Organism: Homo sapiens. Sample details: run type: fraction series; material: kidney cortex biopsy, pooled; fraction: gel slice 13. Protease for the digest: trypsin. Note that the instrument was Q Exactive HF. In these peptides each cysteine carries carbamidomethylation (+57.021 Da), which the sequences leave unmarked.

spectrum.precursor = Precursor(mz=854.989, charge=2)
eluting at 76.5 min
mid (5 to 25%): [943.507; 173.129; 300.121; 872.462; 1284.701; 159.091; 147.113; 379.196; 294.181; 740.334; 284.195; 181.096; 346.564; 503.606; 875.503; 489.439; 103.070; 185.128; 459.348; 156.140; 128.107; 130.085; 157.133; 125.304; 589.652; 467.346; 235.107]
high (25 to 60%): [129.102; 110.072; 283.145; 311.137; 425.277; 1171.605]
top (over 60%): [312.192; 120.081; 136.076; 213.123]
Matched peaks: 147.113 is y1; 379.196 is y3; 872.462 is y8; 943.507 is y9; 1171.605 is y11; 1284.701 is y12; 213.123 is b2; 312.192 is b3; 425.277 is b4; 129.102 is y1-H2O; 130.085 is y1-NH3; 294.181 is b3-H2O; 128.107 is a1; 185.128 is a2; 284.195 is a3; 110.072 is imm(H)
Top hit: (ac)-LGVLIDLAHVSVATMK
P(correct): 0.85
Other possibilities: none
Modified residues: acetylation on the N-terminus | Calculated monoisotopic mass: 1707.9593 Da | Share of listed intensity explained: 52% | Bond coverage: 8 of 15 | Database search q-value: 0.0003 | Protein match: Dipeptidase 1 (DPEP1, P16444) | Position in protein: 206-221 | Order not shown by the fragments: L1-G2, D6-L7, H9-A13, T14-M15